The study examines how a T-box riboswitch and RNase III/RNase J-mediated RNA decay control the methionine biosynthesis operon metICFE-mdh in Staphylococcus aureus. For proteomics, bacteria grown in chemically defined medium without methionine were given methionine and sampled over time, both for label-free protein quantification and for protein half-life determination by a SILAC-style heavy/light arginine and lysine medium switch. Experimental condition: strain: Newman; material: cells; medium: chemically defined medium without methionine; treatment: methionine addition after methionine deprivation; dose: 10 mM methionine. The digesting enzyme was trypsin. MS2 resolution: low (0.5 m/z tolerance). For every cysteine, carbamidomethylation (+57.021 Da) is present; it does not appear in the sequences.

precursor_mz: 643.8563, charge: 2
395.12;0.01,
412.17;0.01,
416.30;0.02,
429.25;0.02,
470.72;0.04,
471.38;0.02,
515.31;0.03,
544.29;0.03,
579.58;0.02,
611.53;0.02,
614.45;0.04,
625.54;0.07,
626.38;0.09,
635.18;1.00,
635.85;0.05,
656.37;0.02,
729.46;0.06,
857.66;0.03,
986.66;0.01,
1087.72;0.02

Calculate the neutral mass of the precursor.
Take the m/z, subtract 1.00728, multiply what remains by 2, and you get 1285.698 Da.

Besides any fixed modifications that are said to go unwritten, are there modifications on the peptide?
No, nothing to report.

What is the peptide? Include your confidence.
QATEKDVVQIR - near certain

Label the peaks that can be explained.
y3: 416.30
y4: 515.31
y9^2: 544.29
y5: 614.45
parent-H2O^2: 635.18
b6-NH3: 656.37
y6: 729.46
y7: 857.66

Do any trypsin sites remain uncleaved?
1 altogether: after K5.

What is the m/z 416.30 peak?
m/z 416.30 is due to y3, that is, the last 3 residues (QIR), charge 1+.

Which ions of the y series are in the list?
y3, y4, y5, y6, y7 and y9.